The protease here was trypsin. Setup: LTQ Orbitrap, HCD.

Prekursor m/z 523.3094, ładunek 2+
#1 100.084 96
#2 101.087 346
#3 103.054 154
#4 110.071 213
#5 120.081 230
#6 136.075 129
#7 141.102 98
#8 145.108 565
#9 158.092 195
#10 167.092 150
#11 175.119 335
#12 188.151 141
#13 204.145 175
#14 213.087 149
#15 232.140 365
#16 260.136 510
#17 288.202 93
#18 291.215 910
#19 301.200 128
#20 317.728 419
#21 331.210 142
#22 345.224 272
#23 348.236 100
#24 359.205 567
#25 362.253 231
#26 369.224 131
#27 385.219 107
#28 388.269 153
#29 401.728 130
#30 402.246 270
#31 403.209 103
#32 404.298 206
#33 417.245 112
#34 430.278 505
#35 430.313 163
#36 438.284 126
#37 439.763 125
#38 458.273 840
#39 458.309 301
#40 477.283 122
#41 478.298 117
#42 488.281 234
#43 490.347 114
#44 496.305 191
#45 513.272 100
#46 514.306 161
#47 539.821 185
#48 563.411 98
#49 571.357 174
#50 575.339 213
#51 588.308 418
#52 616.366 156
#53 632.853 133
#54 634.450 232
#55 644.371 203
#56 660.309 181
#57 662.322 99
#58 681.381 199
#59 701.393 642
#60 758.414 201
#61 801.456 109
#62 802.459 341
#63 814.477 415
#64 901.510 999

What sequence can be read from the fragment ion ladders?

Precursor at m/z 523.3094 and 2+, hence neutral mass 1044.604 Da.

For the y series, read from the C-terminus and start from water plus a proton (19.018):
y1 175.119: +156.101 = R
y2 288.202: +113.083 = L/I
y3 402.246: +114.044 = N
y4 588.308: +186.062 = E(+57.02)
y5 701.393: +113.085 = L/I
y6 814.477: +113.084 = L/I
How far from the last y ion to MH+? 231.13 = S with the terminal +144.10

b ions: N-terminus first, starting mass one proton (1.007):
b1 232.140: +231.133 = S with the terminal +144.10
b2 345.224: +113.084 = L/I
b3 458.309: +113.085 = L/I
b4 644.371: +186.062 = E(+57.02)
b5 758.414: +114.043 = N
From the final b ion to the full peptide (MH+, water subtracted): 269.19 = a gap that fits L/I + R (order open)

(itraq4)-SILE(cam)NLR, calculated mass 1044.605 Da, is the peptide that was matched. Caveat: nothing in these steps tells L from I.

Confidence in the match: 90%
Fragment annotation:
145.108: whole tag
158.092: y1-NH3
175.119: y1
204.145: a1
232.140: b1
288.202: y2
345.224: b2
385.219: y3-NH3
402.246: y3
430.313: a3
458.309: b3
514.306: p-H2O++
588.308: y4
644.371: b4
701.393: y5
758.414: b5
814.477: y6